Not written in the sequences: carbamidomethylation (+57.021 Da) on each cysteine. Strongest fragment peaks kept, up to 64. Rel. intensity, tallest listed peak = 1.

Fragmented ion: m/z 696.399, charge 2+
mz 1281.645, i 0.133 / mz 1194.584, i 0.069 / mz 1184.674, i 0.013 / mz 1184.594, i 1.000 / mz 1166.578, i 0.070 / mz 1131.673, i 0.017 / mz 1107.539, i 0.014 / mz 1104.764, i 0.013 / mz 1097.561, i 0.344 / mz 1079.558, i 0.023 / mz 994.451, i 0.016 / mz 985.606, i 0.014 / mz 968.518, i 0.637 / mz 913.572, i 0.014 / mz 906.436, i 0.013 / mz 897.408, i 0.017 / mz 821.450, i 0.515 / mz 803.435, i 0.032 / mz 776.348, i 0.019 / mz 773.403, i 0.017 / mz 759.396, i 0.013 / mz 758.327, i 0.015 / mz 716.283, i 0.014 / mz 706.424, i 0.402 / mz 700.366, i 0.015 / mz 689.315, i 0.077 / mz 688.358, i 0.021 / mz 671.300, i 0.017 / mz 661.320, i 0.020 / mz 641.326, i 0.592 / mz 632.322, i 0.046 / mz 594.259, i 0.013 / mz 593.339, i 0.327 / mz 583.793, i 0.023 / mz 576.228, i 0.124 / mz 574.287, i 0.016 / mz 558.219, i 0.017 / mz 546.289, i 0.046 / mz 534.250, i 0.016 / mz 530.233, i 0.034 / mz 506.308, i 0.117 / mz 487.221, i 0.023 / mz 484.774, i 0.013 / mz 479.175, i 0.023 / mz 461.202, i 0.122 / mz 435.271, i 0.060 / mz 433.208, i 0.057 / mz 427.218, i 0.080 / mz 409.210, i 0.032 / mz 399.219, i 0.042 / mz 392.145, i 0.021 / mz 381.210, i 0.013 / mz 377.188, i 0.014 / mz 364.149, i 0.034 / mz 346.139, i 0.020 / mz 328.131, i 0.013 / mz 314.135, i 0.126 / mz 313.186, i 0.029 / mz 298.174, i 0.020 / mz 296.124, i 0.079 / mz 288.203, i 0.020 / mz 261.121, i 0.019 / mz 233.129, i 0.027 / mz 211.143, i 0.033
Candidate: unknown
Precursor neutral mass: 1390.783 Da

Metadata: Species: Arabidopsis thaliana. Experimental condition: extract: IgG bead affinity purification, in-gel tryptic digest. Enzyme used for proteolysis: trypsin. Instrument used: maXis.